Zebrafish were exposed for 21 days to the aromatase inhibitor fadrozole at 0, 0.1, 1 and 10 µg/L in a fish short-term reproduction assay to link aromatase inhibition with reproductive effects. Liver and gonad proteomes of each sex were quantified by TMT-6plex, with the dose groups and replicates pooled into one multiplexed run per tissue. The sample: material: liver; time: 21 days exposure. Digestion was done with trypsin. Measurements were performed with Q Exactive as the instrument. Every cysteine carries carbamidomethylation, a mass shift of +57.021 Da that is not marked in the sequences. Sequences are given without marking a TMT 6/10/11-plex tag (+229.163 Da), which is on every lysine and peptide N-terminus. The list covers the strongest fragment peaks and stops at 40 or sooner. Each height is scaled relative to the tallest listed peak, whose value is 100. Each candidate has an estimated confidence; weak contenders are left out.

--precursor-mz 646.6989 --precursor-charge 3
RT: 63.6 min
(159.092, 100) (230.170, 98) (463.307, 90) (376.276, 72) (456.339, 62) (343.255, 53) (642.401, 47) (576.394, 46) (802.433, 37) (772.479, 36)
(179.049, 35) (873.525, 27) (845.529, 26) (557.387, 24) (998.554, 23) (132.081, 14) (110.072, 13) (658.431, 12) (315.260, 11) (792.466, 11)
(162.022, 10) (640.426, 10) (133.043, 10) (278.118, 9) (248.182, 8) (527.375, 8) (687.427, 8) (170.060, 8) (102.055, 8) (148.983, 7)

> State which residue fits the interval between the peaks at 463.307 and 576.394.
A difference of 113.087 is observed; it matches leucine or isoleucine (L/I), residue mass 113.084.

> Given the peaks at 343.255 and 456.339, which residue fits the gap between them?
A gap of 113.084 fits leucine or isoleucine (L/I), residue mass 113.084.

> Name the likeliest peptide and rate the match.
IITTNTWSSELSK
Assignment confidence: almost certain, 99%
Competing matches: none found

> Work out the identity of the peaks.
102.055 [imm E], 159.092 [imm W], 230.170 [cleaved tag], 315.260 [a(1)], 343.255 [b(1)], 376.276 [y(1)], 456.339 [b(2)], 463.307 [y(2)], 557.387 [b(3)], 576.394 [y(3)], 640.426 [b(4)-H2O], 658.431 [b(4)], 687.427 [y(4)-H2O], 772.479 [b(5)], 792.466 [y(5)], 845.529 [a(6)], 873.525 [b(6)]

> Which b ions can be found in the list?
b1, b2, b3, b4, b5 and b6.